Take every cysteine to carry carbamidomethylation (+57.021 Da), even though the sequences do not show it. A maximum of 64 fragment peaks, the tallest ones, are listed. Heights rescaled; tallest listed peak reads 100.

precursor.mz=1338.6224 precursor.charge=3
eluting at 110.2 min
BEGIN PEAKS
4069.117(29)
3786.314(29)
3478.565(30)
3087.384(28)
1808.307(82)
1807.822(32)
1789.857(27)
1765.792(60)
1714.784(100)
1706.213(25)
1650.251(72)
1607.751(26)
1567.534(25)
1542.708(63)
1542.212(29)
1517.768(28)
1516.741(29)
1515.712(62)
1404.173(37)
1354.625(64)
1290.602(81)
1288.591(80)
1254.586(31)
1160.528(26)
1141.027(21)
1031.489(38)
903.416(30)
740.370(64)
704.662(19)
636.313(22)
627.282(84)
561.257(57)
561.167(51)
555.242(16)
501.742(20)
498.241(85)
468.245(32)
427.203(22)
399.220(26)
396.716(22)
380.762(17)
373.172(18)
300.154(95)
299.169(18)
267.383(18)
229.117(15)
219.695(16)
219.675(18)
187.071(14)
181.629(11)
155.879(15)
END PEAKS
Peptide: LGEVSVESENYVQAVEEFQSCLNLQEQYLEAHDR as its M+1 isotope
Chance of being right: 90%
Alternatives: none
Modified residues: only the fixed ones
Elemental formula: C172H262N46O63S
Monoisotopic mass: 4011.8433 Da
Share of listed intensity explained: 51%
Bond coverage: 14 of 33
Order taken from the database: L1-E3, S5-V6, S8-E9, N10-A14, V15-L22, N23-L24, Q27-Y28, H32-R34
What each peak is:
1714.784 y28++
300.154 b3
498.241 y4
627.282 y5
1288.591 y10
1650.251 y27++
740.370 y6
1542.708 y25++ iso1
1515.712 y12
1031.489 y8
468.245 b5-H2O
1807.822 y30++
1254.586 y20++
1542.212 y25++
399.220 b4
1160.528 y9
427.203 y3
299.169 internal VQA
373.172 internal GEVS
229.117 internal EV
187.071 internal GE

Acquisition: The sample originates from Homo sapiens. Sample details: strain: NB4; material: cells; medium: RPMI-1640; method: label-free nanoLC-MS/MS, Q Exactive, Top10 HCD. Digestion: trypsin. These are HCD spectra.